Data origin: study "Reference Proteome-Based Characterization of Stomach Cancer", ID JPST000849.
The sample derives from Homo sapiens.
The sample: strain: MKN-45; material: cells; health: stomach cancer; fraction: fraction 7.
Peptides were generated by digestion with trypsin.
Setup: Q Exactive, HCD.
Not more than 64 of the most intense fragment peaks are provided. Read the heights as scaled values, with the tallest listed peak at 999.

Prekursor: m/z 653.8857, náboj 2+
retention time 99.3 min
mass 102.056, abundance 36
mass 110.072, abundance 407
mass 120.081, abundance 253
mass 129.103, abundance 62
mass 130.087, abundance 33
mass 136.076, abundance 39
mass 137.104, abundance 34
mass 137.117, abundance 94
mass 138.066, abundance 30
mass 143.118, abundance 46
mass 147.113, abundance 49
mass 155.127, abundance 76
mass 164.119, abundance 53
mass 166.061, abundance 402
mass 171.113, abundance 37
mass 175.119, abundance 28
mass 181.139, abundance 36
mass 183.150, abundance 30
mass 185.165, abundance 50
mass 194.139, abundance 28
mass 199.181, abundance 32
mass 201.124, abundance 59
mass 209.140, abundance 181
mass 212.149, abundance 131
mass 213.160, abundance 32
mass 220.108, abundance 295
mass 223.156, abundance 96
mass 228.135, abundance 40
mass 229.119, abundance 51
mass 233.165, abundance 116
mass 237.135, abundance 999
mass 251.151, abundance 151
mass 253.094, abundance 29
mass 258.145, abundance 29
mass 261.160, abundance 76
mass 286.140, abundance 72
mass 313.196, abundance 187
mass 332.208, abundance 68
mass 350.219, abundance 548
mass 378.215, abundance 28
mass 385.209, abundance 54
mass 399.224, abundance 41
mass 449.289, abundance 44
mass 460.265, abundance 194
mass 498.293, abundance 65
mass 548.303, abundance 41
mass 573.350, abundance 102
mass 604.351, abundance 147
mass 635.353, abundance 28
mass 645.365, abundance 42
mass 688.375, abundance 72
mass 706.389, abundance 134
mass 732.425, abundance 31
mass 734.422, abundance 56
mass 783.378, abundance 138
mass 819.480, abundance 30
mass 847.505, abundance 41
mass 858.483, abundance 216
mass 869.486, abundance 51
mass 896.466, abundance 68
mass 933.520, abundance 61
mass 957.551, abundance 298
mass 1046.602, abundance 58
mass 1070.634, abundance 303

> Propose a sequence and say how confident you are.
VHLVGIDIFTGK[+8.0142]
Confidence: confident

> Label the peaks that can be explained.
mz,ion
155.127,y1
212.149,y2
313.196,y3
460.265,y4
573.350,y5
688.375,y6
858.483,y8
957.551,y9
1070.634,y10
604.351,y11^2
237.135,b2
350.219,b3
449.289,b4
734.422,b7
847.505,b8
137.117,y1-H2O
194.139,y2-H2O
332.208,b3-H2O
209.140,a2
645.365,p-NH3^2
143.118,int GI-CO
171.113,int GI
185.165,int LV-CO
201.124,int ID-CO
213.160,int LV
223.156,int HL-CO
229.119,int ID
233.165,int IF-CO
251.151,int HL
261.160,int IF
286.140,int GID
385.209,int VGID
399.224,int GIDI
110.072,H immonium
120.081,F immonium

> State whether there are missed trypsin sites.
The peptide contains none.